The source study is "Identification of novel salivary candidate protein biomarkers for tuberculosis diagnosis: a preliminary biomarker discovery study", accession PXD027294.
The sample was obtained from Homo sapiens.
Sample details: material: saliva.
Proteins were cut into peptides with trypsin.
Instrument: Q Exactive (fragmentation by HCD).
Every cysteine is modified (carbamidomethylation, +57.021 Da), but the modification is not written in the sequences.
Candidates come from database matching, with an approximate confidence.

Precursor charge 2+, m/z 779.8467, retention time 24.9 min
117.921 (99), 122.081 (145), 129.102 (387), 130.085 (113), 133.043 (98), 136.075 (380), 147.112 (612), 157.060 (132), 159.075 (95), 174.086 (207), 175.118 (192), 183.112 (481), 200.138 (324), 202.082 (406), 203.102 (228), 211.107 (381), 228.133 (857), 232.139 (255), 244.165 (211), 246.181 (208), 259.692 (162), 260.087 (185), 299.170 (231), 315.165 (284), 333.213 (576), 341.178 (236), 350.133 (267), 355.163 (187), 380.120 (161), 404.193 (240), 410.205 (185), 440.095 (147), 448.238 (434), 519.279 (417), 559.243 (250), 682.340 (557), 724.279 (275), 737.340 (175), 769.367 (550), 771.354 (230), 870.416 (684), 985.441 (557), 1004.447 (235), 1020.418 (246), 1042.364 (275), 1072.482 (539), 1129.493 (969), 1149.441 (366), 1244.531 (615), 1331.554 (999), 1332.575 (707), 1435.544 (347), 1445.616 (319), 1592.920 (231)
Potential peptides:
  INSDGSS[Formyl]TSYADSVK	0.85
Chemical formula: C63H99N17O29; Mass error: -0.4 ppm; Backbone bonds with an ion: 14 of 14; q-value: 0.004; From protein: Immunoglobulin heavy variable 3-74 (IGHV3-74, A0A0B4J1X5); Protein positions: 70-84; Residues the ladder does not order: none
Labelled peaks: 1331.55 y(13); 1129.49 y(11); 228.13 b(2); 870.42 y(8); 1244.53 y(12); 147.11 y(1); 333.21 y(3); 682.34 y(6); 985.44 y(9); 769.37 y(7); 1072.48 y(10); 448.24 y(4); 519.28 y(5); 202.08 internal NS; 129.10 y(1)-H2O; 211.11 b(2)-NH3; 136.08 immonium Y; 200.14 a(2); 1445.62 y(14); 315.17 b(3); 350.13 internal YAD; 246.18 y(2); 174.09 internal NS-CO; 260.09 internal SDG; 130.09 y(1)-NH3